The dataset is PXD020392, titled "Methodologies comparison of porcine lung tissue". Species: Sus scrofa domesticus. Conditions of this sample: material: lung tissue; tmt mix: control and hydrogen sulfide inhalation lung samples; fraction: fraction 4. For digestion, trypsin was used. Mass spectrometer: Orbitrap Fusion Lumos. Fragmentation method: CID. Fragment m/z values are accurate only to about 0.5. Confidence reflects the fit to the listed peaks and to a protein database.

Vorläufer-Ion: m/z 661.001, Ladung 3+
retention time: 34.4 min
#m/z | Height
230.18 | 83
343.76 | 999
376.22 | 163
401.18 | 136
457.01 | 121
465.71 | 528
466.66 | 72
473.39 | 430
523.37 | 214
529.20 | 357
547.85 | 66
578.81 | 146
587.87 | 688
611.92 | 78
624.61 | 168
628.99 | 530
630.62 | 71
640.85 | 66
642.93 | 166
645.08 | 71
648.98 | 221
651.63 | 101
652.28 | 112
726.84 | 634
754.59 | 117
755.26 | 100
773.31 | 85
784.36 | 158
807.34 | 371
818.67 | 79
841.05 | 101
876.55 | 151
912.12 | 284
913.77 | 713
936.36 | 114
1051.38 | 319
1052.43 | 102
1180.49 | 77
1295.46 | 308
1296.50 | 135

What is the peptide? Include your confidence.
(+229.16)-AIDYDEDEDGRPK(+229.16), probability 0.99

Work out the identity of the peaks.
343.76 y4++; 376.22 y1+; 401.18 y5++; 465.71 y6++; 473.39 y2+; 523.37 y7++; 529.20 b3+; 578.81 y8-H2O++; 587.87 y8++; 645.08 y9++; 726.84 y10++; 754.59 b11++; 784.36 y11++ or y5-NH3+; 807.34 b5+; 841.05 y12++; 936.36 b6+; 1051.38 b7+; 1052.43 b7+ M+1; 1180.49 b8+; 1295.46 b9+; 1296.50 b9+ M+1

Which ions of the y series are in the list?
y1, y2, y4, y5, y6, y7, y8, y9, y10 and y12.